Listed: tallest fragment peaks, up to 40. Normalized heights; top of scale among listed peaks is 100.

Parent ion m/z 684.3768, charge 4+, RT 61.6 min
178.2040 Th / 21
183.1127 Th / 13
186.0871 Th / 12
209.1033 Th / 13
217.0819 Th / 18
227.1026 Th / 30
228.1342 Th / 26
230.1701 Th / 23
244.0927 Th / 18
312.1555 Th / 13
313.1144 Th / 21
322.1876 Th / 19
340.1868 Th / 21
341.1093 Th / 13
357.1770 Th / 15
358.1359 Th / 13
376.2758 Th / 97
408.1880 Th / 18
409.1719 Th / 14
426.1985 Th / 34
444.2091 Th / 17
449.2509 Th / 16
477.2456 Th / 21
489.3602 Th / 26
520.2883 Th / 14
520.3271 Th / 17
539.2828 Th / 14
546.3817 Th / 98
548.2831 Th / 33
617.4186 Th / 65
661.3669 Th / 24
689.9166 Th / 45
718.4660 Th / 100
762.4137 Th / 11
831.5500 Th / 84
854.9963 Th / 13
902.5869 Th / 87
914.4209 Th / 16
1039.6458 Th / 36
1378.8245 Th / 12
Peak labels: 186.0871 [GQ internal] | 209.1033 [HA internal] | 217.0819 [ES internal] | 227.1026 [PE internal] | 228.1342 [b2] | 230.1701 [intact tag] | 244.0927 [NE internal] | 322.1876 [LHA internal] | 340.1868 [ELP internal] | 357.1770 [b3] | 358.1359 [GQGD internal] | 376.2758 [y1] | 426.1985 [b4-H2O] | 444.2091 [b4] | 477.2456 [PELH internal] | 489.3602 [y2] | 520.3271 [y8++] | 539.2828 [b5-H2O] | 546.3817 [y3] | 548.2831 [PELHA internal] | 617.4186 [y4] | 661.3669 [PELHAL internal] | 689.9166 [y11++] | 718.4660 [y5] | 831.5500 [y6] | 902.5869 [y7] | 914.4209 [b9] | 1039.6458 [y8] | 1378.8245 [y11]
Candidate sequences:
- INESIGQGDLSELPELHALTAGLK[TMT6plex] | very high, 99%
Precursor mass error: +1.1 ppm
Bonds covered: 13 of 23
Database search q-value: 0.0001
Neutral mass: 2733.478 Da

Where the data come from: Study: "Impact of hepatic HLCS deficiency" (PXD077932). The biological material was derived from Mus musculus. Experimental condition: run type: fraction series; material: liver; genotype: Hlcs floxed; time: 24 h fasted; tmt mix: eGFP-injected control and iCre-injected Hlcs liver knockout; fraction: 2. The peptides result from digestion with trypsin. Fragment spectra were generated by HCD and measured on Orbitrap Fusion Lumos.